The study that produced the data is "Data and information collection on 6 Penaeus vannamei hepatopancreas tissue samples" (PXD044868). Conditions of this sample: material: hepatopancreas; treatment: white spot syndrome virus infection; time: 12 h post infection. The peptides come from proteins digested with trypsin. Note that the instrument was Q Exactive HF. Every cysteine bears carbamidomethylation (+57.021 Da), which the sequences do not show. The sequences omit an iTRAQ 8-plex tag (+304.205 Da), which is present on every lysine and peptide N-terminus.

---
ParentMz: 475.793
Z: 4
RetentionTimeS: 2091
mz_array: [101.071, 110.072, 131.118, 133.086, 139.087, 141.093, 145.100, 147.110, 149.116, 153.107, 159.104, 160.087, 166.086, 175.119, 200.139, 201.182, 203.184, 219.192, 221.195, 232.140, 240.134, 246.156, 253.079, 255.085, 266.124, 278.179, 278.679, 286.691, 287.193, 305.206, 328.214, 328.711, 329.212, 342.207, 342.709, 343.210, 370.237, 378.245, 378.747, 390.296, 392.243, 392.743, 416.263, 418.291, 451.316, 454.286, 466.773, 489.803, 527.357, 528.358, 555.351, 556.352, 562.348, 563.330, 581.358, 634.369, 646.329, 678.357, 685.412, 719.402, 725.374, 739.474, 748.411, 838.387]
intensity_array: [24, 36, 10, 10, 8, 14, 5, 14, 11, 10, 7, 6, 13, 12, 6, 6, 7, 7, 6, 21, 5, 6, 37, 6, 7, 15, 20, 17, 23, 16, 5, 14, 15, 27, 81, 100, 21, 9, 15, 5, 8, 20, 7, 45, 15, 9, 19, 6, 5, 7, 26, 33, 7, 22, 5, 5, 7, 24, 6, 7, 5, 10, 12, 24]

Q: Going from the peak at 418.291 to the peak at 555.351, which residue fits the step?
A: Taking the difference yields 137.060, in agreement with histidine (H), residue mass 137.059.

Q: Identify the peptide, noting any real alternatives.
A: LHIAPAAETLQK
ID confidence: 0.99

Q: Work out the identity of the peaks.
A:
451.316 → y1
418.291 → b1
555.351 → b2
278.179 → b2++
739.474 → b4
370.237 → b4++
454.286 → b6++
489.803 → b7++
562.348 → y2-NH3
390.296 → a1
527.357 → a2
101.071 → immonium Q
110.072 → immonium H

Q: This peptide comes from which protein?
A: O-methyltransferase (C7M84_012005, A0A423T048), residues 171 to 182; number of other genes with the same peptide: 2.

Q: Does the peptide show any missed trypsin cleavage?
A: Count: 0.